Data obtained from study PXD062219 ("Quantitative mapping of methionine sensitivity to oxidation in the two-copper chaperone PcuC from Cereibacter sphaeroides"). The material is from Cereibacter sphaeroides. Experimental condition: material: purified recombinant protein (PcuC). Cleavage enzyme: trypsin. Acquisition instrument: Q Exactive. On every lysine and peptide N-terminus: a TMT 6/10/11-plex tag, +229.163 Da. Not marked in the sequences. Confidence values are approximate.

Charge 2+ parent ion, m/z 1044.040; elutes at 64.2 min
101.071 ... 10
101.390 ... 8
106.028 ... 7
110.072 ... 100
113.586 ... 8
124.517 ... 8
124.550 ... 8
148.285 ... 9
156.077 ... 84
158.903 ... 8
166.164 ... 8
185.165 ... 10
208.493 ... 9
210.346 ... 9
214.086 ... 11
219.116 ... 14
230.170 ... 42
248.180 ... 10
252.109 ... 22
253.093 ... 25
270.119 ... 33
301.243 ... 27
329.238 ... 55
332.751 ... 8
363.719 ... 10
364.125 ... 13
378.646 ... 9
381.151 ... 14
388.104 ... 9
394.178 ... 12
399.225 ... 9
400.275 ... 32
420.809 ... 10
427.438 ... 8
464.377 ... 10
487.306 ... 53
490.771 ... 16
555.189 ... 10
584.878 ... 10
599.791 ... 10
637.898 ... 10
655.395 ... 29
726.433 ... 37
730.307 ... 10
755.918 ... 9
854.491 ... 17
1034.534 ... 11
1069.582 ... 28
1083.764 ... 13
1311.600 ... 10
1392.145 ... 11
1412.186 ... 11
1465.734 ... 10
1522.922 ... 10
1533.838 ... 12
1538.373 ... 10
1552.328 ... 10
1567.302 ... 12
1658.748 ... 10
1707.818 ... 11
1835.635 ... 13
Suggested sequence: VASPAAQSGAIFM(+15.99)VIENH
Confidence: 0.99
Modified residues: oxidation on M13; Chemical formula: C89[13C]4H148N23[15N]O28S; Monoisotopic mass: 2086.0720 Da; Intensity explained: 58%; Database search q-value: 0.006; Source protein: Copper chaperone PCu(A)C (D1114_16400, A0AAX1UHT2); Taxon: Cereibacter sphaeroides; Observed mass: 2086.065 Da
Explained peaks: y1 at 156.077, y2 at 270.119, b1 at 329.238, b2 at 400.275, b3 at 487.306, b5 at 655.395, b6 at 726.433, b7 at 854.491, b10 at 1069.582, y2-H2O at 252.109, y2-NH3 at 253.093, y3-H2O at 381.151, a1 at 301.243, int FM(+15.99)V at 394.178, imm Q at 101.071, imm H at 110.072, intact tag at 230.170